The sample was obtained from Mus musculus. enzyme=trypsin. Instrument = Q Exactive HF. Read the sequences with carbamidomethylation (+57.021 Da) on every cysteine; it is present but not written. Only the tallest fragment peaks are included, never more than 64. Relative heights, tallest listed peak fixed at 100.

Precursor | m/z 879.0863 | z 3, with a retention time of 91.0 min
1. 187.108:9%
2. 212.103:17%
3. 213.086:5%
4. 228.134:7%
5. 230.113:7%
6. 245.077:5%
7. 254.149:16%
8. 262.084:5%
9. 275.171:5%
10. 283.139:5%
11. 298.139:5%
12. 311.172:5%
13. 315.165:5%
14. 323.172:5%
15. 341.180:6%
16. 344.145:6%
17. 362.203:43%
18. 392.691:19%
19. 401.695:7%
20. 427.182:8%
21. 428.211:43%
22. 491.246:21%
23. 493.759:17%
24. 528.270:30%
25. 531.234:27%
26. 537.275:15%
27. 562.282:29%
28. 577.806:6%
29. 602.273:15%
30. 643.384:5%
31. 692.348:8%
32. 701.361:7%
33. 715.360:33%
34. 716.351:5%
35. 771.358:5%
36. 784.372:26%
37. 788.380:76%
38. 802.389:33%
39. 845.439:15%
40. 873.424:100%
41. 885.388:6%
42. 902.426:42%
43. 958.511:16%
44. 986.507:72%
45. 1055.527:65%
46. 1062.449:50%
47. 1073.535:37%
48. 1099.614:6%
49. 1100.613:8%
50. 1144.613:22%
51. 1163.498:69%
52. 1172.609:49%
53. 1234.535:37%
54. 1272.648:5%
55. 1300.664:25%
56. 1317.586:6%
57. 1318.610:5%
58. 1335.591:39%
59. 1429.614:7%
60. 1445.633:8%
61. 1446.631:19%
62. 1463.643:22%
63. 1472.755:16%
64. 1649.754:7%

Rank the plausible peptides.
RCVDALSAISVQTATCNPEAESQK
Confidence: 0.99

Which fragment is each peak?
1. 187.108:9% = internal SV
2. 212.103:17% = internal NP
3. 213.086:5% = unassigned
4. 228.134:7% = internal VQ
5. 230.113:7% = internal QT
6. 245.077:5% = unassigned
7. 254.149:16% = unassigned
8. 262.084:5% = internal TC
9. 275.171:5% = y2
10. 283.139:5% = unassigned
11. 298.139:5% = internal PEA
12. 311.172:5% = unassigned
13. 315.165:5% = internal SVQ
14. 323.172:5% = unassigned
15. 341.180:6% = unassigned
16. 344.145:6% = unassigned
17. 362.203:43% = y3
18. 392.691:19% = b7-H2O^2
19. 401.695:7% = b7^2
20. 427.182:8% = internal PEAE
21. 428.211:43% = b8-H2O^2
22. 491.246:21% = y4
23. 493.759:17% = b9^2
24. 528.270:30% = b10-H2O^2
25. 531.234:27% = b4
26. 537.275:15% = b10^2
27. 562.282:29% = y5
28. 577.806:6% = b11-H2O^2
29. 602.273:15% = b5
30. 643.384:5% = unassigned
31. 692.348:8% = b13-H2O^2
32. 701.361:7% = b13^2
33. 715.360:33% = b6
34. 716.351:5% = unassigned
35. 771.358:5% = y7-NH3
36. 784.372:26% = b7-H2O
37. 788.380:76% = y7
38. 802.389:33% = b7
39. 845.439:15% = unassigned
40. 873.424:100% = b8
41. 885.388:6% = y8-NH3
42. 902.426:42% = y8
43. 958.511:16% = a9
44. 986.507:72% = b9
45. 1055.527:65% = b10-H2O
46. 1062.449:50% = y9
47. 1073.535:37% = b10
48. 1099.614:6% = unassigned
49. 1100.613:8% = unassigned
50. 1144.613:22% = a11
51. 1163.498:69% = y10
52. 1172.609:49% = b11
53. 1234.535:37% = y11
54. 1272.648:5% = unassigned
55. 1300.664:25% = b12
56. 1317.586:6% = y12-H2O
57. 1318.610:5% = unassigned
58. 1335.591:39% = y12
59. 1429.614:7% = unassigned
60. 1445.633:8% = y13-H2O
61. 1446.631:19% = y13-NH3
62. 1463.643:22% = y13
63. 1472.755:16% = b14
64. 1649.754:7% = y15

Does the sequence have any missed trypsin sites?
Total missed: 1 (after R1).

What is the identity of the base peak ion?
m/z: 873.424 | Ion: b8 | Description: the first 8 residues (RCVDALSA), charge 1+

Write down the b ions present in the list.
b4, b5, b6, b7, b8, b9, b10, b11, b12, b13 and b14.

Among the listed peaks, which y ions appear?
y2, y3, y4, y5, y7, y8, y9, y10, y11, y12, y13 and y15.